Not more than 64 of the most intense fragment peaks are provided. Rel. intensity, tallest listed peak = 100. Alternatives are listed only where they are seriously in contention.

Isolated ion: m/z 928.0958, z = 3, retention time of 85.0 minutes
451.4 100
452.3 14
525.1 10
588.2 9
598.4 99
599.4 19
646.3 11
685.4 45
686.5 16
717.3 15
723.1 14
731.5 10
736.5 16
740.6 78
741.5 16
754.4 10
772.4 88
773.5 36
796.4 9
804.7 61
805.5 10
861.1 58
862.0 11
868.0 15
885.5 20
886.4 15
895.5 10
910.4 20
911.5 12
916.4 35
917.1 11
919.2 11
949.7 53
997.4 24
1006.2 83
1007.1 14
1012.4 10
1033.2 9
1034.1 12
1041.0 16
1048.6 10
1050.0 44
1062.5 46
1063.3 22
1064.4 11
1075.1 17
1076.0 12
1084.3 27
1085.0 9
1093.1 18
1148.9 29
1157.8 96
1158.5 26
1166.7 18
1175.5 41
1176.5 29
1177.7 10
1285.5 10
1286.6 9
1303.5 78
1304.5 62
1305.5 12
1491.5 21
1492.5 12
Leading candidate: NQDETEDTELQGMNEYLSSFK[+304.2071] (confidence 0.99)
PTMs: a TMTpro tag on K21; Calculated monoisotopic mass: 2781.2612 Da; Precursor mass error: +1.6 ppm; Explained intensity: 72%; Bond coverage: 14 of 20; Species: Homo sapiens; Neutral mass: 2781.266 Da
Peak annotations: 451.4 y1 | 452.3 y1+i | 588.2 b5 | 598.4 y2 | 599.4 y2+i | 685.4 y3 | 686.5 y3+i | 717.3 b6 | 740.6 y10^2 | 754.4 y4-18 | 772.4 y4 | 773.5 y4+i | 804.7 y11^2 | 861.1 y12^2 | 868.0 b15^2 | 885.5 y5 | 886.4 y5+i | 916.4 b8-17 | 949.7 b16^2 | 1006.2 b17^2 | 1048.6 y6 | 1062.5 b9 | 1063.3 b9+i | 1093.1 b19^2 | 1148.9 y17^2 | 1166.7 b20^2 | 1175.5 b10 | 1176.5 b10+i | 1177.7 y7 | 1285.5 b11-18 | 1286.6 b11-18+i | 1303.5 b11 | 1304.5 b11+i | 1491.5 b13 | 1492.5 b13+i

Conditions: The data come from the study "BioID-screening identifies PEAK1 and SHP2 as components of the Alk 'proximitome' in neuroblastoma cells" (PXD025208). Species sampled: Homo sapiens. Experimental condition: strain: neuroblastoma cell line expressing inducible ALK-BirA*; material: cells; extract: streptavidin pull-down of biotinylated proteins. For digestion, trypsin was used. Acquisition: CID on Orbitrap Fusion Lumos. Low-resolution MS/MS; allow 0.5 m/z on fragment masses.